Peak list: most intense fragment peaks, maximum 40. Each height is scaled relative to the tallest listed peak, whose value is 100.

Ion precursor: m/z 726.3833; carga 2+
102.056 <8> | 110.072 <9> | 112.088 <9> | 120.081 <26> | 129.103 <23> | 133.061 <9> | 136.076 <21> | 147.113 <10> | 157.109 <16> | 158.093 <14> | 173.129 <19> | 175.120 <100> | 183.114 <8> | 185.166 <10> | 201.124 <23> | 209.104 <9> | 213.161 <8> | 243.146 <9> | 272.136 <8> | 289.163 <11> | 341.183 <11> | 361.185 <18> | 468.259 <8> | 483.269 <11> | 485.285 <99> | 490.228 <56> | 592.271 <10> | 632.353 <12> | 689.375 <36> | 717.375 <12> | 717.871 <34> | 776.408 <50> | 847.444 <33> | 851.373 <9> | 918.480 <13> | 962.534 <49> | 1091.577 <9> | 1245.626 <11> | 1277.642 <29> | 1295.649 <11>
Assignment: RTTYLVLDEADR
Match confidence: 90%
Mods: none
Calculated monoisotopic mass: 1450.7416 Da
Precursor error: +7.2 ppm
Cleavages seen: 4 of 11
Protein match: Probable ATP-dependent RNA helicase DDX5 (DDX5, P17844)
Protein positions: 241-252
Organism: Homo sapiens
Precursor neutral mass: 1450.752 Da
Residues the ladder does not order: T2-D8, A10-D11
Labelled peaks: 102.056 (immonium E); 112.088 (immonium R-17); 136.076 (immonium Y); 157.109 (y1-18); 158.093 (y1-17); 175.120 (y1); 185.166 (int. LV-28); 213.161 (int. LV); 272.136 (y2-18); 361.185 (y3); 490.228 (y4); 717.375 (p-18^2); 717.871 (p-17^2); 962.534 (b8); 1091.577 (b9); 1277.642 (b11); 1295.649 (y11)

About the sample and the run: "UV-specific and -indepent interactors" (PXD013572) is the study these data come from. Derived from Homo sapiens. Sample conditions: strain: U2OS Flp-In/T-REx; material: cells, chromatin-enriched fraction; treatment: UV-C irradiation; dose: 20 J/m2; time: 1 h after UV; medium: DMEM with 10% fetal bovine serum. Enzyme used for proteolysis: trypsin. The spectra come from Q Exactive, and fragmentation was by HCD.